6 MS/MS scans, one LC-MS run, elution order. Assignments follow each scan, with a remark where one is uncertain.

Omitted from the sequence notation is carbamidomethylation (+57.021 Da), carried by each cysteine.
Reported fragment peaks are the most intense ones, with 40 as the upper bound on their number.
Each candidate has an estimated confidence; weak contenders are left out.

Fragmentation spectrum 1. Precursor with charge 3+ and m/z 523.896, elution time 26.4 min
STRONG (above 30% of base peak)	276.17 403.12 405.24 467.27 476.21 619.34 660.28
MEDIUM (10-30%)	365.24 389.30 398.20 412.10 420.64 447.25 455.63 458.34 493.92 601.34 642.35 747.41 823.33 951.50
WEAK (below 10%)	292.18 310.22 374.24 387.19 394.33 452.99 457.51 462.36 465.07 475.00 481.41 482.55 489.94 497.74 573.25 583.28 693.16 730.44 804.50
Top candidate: N[Deamidated]RDEGSYQVDETR
Est. probability: 95%
What each peak is: 276.17: y2; 405.24: y3; 619.34: y5; 310.22: y5++; 747.41: y6; 374.24: y6++; 455.63: y7++; 387.19: b3; 573.25: b5; 660.28: b6; 823.33: b7; 412.10: b7++; 951.50: b8; 476.21: b8++; 601.34: y5-H2O; 365.24: y6-H2O++; 403.12: b7-H2O++; 467.27: b8-H2O++; 583.28: b10++ or y10-H2O++

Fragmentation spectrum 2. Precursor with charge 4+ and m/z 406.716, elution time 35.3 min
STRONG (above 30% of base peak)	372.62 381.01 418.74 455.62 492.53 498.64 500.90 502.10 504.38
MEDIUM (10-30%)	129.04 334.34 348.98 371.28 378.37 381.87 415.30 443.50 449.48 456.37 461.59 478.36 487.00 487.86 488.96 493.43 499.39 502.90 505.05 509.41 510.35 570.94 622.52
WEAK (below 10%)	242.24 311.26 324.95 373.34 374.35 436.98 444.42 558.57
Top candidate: LKELHLEHN[Deamidated]QFSK
Est. probability: 60%
Could also be: LKELHLEHNQ[Deamidated]FSK (prob. 35%)
What each peak is, taking the likeliest candidate: 509.41: y4; 502.10: y8++; 570.94: y9++; 418.74: y10+++; 504.38: y12+++; 242.24: b2; 371.28: b3; 311.26: b5++; 500.90: b8++; 558.57: b9++; 622.52: b10++; 510.35: y4 M+1

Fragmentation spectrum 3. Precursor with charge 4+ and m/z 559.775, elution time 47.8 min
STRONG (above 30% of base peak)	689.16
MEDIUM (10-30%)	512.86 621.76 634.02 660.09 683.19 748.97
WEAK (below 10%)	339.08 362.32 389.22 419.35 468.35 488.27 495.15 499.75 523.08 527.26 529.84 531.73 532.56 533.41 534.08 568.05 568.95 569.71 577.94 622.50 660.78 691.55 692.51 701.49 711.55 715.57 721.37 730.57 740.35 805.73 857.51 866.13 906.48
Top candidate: GNSDRPLN[Deamidated]DNQWHNVVITR
Est. probability: 50%
Could also be: GNSDRPLNDN[Deamidated]QWHNVVITR (prob. 25%); GNSDRPLNDNQ[Deamidated]WHNVVITR (prob. 15%)
What each peak is, taking the likeliest candidate: 389.22: y3; 488.27: y4; 701.49: y6; 634.02: y10++; 691.55: y11++; 748.97: y12++; 621.76: y15+++; 660.09: y16+++; 689.16: y17+++; 740.35: b7; 512.86: y8++ or b13+++

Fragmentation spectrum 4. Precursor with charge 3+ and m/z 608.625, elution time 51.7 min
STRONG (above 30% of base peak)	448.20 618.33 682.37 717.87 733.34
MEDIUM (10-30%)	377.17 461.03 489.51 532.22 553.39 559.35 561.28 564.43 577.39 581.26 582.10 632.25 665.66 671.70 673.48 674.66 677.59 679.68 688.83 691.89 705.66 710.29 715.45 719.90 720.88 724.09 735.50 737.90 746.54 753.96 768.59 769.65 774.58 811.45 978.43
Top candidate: N[Deamidated]SEEPYKEIDGIATTR
Est. probability: 98%
What each peak is: 377.17: y3; 448.20: y4; 561.28: y5; 618.33: y6; 733.34: y7; 682.37: y12++; 811.45: y14++; 461.03: b4; 978.43: b8; 632.25: b11++; 688.83: b12++

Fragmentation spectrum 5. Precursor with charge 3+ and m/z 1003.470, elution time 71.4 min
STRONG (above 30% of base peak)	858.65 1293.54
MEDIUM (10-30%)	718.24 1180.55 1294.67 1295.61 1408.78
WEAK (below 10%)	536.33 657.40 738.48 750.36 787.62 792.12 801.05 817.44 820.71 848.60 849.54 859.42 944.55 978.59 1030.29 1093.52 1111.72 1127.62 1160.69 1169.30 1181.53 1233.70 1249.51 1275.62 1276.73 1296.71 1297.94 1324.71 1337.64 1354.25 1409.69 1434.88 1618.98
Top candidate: N[Deamidated]GELEQDYKNTPPILDSDGTYFLYSK
Est. probability: 70%
Could also be: NGELEQ[Deamidated]DYKNTPPILDSDGTYFLYSK (prob. 15%); NGELEQDYKN[Deamidated]TPPILDSDGTYFLYSK (prob. 10%)
What each peak is, taking the likeliest candidate: 657.40: y5; 978.59: y8; 1093.52: y9; 1180.55: y10; 1295.61: y11; 1408.78: y12; 858.65: y15++; 1030.29: y18++; 1111.72: y19++; 1169.30: y20++; 1354.25: y23++; 1293.54: b11; 849.54: y15-H2O++; 1275.62: b11-H2O; 848.60: b15-H2O++; 1181.53: y10 M+1; 1276.73: b11-H2O M+1; 1294.67: b11 M+1; 1296.71: y11 M+1

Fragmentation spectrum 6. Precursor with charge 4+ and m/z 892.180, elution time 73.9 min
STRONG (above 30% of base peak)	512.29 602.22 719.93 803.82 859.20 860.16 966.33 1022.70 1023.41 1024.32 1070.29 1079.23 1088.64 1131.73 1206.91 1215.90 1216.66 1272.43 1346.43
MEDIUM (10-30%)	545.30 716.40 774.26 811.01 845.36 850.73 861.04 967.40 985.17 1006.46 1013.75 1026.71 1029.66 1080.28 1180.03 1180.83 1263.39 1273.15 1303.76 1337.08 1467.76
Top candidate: EGFQGCLASVDLN[Deamidated]GRLPDLISDALFCNGQIER
Est. probability: 70%
What each peak is: 545.30: y4; 602.22: y5; 716.40: y6; 1023.41: y8; 512.29: y8++; 803.82: b15++; 860.16: b16++; 966.33: b18++; 1022.70: b19++; 1079.23: b20++; 1180.03: b22++; 1215.90: b23++; 1272.43: b24++; 1006.46: y8-NH3; 774.26: b7-H2O; 845.36: b8-H2O; 1337.08: b25-NH3++ or b25-H2O++

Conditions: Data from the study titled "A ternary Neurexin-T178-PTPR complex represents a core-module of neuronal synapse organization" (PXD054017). Species in the dataset: Mus musculus and Rattus norvegicus. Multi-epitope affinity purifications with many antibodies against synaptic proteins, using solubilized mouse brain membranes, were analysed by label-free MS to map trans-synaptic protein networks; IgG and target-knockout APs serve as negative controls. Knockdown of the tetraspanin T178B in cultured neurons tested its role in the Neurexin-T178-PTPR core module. Sample conditions: material: brain membrane fraction; treatment: affinity purification with anti-NRX1-3; method: Orbitrap Elite, CID top10. Enzyme used for proteolysis: trypsin. Fragmentation technique: CID. Expect fragment mass errors of up to 0.5 m/z.